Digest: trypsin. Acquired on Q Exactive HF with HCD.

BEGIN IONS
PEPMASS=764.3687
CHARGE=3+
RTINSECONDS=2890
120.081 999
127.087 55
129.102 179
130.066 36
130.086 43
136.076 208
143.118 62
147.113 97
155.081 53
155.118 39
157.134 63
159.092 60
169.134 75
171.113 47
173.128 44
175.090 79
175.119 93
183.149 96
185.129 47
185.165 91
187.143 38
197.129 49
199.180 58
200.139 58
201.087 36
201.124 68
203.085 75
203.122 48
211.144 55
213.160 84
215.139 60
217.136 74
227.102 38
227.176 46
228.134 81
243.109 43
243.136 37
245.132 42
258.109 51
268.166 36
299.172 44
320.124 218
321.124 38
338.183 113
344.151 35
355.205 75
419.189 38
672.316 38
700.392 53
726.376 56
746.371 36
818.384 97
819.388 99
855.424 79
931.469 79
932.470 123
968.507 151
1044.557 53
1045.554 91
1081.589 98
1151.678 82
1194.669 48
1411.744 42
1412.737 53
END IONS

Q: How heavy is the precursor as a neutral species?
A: 2290.084 Da, found by subtracting 1.00728 from the m/z and multiplying the difference by 3.

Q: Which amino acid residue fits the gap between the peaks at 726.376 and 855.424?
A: The match is glutamate (E): gap 129.048, residue mass 129.043.

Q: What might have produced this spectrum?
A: DGFVM[Oxidation]GEGAGC[Carbamidomethyl]LILEELEHAK
Probability: 90%

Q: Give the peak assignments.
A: 120.081 (imm(F)), 129.102 (y1-H2O), 130.086 (y1-NH3), 147.113 (y1), 199.180 (internal LI-CO), 200.139 (y2-H2O), 201.124 (y2-NH3), 215.139 (internal LE-CO), 227.176 (internal LI), 243.136 (internal LE), 258.109 (internal EGA), 299.172 (y5++), 320.124 (b3), 338.183 (y3-NH3), 355.205 (y3), 419.189 (b4), 726.376 (y6), 855.424 (y7), 968.507 (y8), 1081.589 (y9), 1194.669 (y10), 1411.744 (y12), 1412.737 (y12 M+1)

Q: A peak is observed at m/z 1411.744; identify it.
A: That's y12 at m/z 1411.744, in other words the last 12 residues (GCLILEELEHAK), charge 1+.

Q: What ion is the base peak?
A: m/z 120.081: imm(F), the immonium ion of phenylalanine.